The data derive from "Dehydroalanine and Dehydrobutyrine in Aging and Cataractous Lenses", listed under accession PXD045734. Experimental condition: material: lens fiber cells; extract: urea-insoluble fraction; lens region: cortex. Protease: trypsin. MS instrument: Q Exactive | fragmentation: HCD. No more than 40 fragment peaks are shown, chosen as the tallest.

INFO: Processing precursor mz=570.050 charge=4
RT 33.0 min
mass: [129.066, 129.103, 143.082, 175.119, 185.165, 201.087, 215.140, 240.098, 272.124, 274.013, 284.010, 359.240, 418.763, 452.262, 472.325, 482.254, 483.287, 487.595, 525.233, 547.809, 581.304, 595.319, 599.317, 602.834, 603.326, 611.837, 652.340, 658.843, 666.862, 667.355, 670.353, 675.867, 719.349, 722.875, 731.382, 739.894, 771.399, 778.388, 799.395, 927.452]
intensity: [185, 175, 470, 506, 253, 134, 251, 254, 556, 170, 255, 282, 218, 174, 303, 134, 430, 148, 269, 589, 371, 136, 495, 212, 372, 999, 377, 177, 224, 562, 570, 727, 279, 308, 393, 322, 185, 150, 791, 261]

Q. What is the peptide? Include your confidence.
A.
  EIRAEAEQQQQ[+0.9840]ERAHLLAR	0.95

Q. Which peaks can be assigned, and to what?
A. 175.119: y1, 359.240: y3, 472.325: y4, 418.763: y7^2+, 483.287: y8^2+, 547.809: y9^2+, 611.837: y10^2+, 675.867: y11^2+, 739.894: y12^2+, 599.317: b5, 670.353: b6, 799.395: b7, 927.452: b8, 602.834: y10-18^2+, 603.326: y10-17^2+, 666.862: y11-18^2+, 667.355: y11-17^2+, 731.382: y12-17^2+, 452.262: b4-18, 581.304: b5-18, 652.340: b6-18, 215.140: a2, 771.399: a7, 201.087: internal AE, 272.124: internal AEA

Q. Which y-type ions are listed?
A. y1, y3, y4, y7, y8, y9, y10, y11 and y12.

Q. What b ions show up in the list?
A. b5, b6, b7 and b8.

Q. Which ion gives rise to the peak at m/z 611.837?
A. At m/z 611.837 the ion is y10^2+, which denotes the last 10 residues (QQERAHLLAR), charge 2+.

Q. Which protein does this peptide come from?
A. Phakinin (BFSP2, Q13515), residues 376 to 394.